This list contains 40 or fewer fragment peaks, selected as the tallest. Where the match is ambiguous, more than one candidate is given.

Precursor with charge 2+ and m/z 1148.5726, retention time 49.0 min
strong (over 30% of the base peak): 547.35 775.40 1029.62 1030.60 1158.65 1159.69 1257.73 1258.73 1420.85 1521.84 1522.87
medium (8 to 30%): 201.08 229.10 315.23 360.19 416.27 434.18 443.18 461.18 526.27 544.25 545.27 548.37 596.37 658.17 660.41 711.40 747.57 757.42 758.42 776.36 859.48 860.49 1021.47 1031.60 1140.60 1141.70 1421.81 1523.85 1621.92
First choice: DIMTTNVTYVEPNASILDTAK (confidence 99%)
PTMs: none
Calculated mass: 2295.1304 Da
Mass error: +0.1 ppm
Matched intensity: 86%
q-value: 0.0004
Source protein: Putative signal transduction protein with CBS domains (Ccel_1780, B8I2Y8)
Protein positions: 5-25
Species: Ruminiclostridium cellulolyticum
Observed mass: 2295.131 Da
Order not shown by the fragments: D1-I2, T5-V7, P12-A14, D18-K21
Annotation:
201.08,a2 or y2-NH3
229.10,b2
360.19,b3
416.27,y4-H2O
434.18,y4
443.18,b4-H2O
461.18,b4
544.25,b5-H2O
545.27,b5-H2O 13C
547.35,y5
548.37,y5 13C
660.41,y6
747.57,y7
757.42,b7-H2O
758.42,b7-NH3
775.40,b7
776.36,b7 13C
859.48,b8-NH3
860.49,b8-NH3 13C
1021.47,b9-H2O
1029.62,y10
1030.60,y10 13C
1158.65,y11
1159.69,y11 13C
1257.73,y12
1258.73,y12 13C
1420.85,y13
1421.81,y13 13C
1521.84,y14
1522.87,y14 13C

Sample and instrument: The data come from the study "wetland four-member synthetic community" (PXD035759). Experimental condition: organism: Ruminiclostridium cellulolyticum + Desulfovibrio vulgaris + Methanospirillum hungatei + Methanosaeta concilii; strain: H10 + Hildenborough + JF-1 + GP6; material: cells (quad-culture cell pellet); medium: modified VM medium with 10 g/L cellulose. The protein sample was treated with trypsin for digestion. Acquisition: HCD on LTQ Orbitrap Elite. Fragment masses are of low resolution, good to about 0.5 m/z.